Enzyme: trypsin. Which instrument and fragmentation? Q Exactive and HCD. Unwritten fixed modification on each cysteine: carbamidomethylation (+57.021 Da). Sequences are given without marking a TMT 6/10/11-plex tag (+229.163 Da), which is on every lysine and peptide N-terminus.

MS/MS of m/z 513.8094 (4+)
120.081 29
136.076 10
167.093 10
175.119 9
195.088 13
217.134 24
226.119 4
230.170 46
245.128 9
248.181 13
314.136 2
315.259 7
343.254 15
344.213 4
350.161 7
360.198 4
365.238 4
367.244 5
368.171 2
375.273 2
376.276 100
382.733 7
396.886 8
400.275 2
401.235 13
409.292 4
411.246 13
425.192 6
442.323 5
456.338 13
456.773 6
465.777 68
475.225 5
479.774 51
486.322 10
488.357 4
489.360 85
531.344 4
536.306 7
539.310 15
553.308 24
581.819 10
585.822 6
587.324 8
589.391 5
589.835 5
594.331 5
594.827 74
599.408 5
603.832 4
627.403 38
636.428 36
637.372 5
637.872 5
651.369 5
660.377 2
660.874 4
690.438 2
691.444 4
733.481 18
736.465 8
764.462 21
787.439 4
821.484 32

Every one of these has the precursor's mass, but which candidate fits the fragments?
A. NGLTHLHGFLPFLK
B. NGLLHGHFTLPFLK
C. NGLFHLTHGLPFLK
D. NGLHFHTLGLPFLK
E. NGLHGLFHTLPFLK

B, sequence NGLLHGHFTLPFLK. Count the b and y ions that match: 9 for A, 16 for B, 9 for C, 10 for D and 13 for E.

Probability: 99%
Assigned peaks: 376.276 [y1+], 489.360 [y2+], 594.827 [b9-H2O++], 479.774 [b7++], 230.170 [whole tag], 627.403 [b4+], 636.428 [y3+], 821.484 [b6+], 120.081 [imm(F)], 553.308 [b8++], 217.134 [PF-CO internal], 764.462 [b5+], 733.481 [y4+], 401.235 [b2+], 195.088 [HG internal], 411.246 [b6++], 167.093 [HG-CO internal], 486.322 [a3+], 245.128 [PF internal], 736.465 [a5+], 382.733 [b5++], 651.369 [b10-H2O++], 599.408 [a4+], 367.244 [y4++], 344.213 [b1+], 603.832 [b9++], 660.377 [b10++]